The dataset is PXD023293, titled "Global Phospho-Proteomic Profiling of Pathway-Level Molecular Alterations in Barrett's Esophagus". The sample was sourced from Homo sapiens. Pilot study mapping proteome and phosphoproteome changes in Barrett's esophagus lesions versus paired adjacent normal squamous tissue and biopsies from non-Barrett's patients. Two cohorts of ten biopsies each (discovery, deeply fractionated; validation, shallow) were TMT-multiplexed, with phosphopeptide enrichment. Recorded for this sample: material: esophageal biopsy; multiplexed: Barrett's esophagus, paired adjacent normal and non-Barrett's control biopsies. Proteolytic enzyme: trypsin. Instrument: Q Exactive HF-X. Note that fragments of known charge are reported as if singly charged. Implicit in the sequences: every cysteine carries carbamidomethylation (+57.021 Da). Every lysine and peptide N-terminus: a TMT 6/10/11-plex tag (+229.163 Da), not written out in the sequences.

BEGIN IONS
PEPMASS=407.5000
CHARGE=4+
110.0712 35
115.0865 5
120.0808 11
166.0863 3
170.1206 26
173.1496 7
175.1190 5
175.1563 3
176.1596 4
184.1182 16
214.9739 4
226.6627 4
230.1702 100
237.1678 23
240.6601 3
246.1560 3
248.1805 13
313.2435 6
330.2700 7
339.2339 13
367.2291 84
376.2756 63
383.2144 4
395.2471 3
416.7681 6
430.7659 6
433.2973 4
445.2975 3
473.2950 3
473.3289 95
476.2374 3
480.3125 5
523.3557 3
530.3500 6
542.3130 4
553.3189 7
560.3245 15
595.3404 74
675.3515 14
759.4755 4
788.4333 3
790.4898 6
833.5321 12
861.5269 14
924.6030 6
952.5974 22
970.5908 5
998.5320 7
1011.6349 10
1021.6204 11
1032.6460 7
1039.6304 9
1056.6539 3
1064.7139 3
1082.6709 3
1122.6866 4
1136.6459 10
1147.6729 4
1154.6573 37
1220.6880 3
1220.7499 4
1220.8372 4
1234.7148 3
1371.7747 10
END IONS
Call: HLDKSDPK (99%)
Molecular formula: C64[13C]12H126N15[15N]3O20
Calculated mass: 1625.9709 Da
Precursor mass error: -0.0 ppm
Backbone bonds with an ion: 7 of 7
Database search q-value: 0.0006
Protein's organism: Homo sapiens
Precursor neutral mass: 1625.971 Da
Residues whose order the peaks leave open: none
Fragment annotation:
110.0712  Imm-H
184.1182  b1(2+)
230.1702  tag ion
237.1678  y2(2+)
240.6601  b2(2+)
339.2339  a1
367.2291  b1
376.2756  y1
445.2975  int KS
473.2950  int DK
473.3289  y2
480.3125  b2
542.3130  int DKS-H2O
560.3245  int DKS
595.3404  b3
675.3515  int DKSD
924.6030  a4
952.5974  b4
1011.6349  a5
1021.6204  b5-H2O
1032.6460  y5
1039.6304  b5
1136.6459  b6-H2O
1147.6729  y6
1154.6573  b6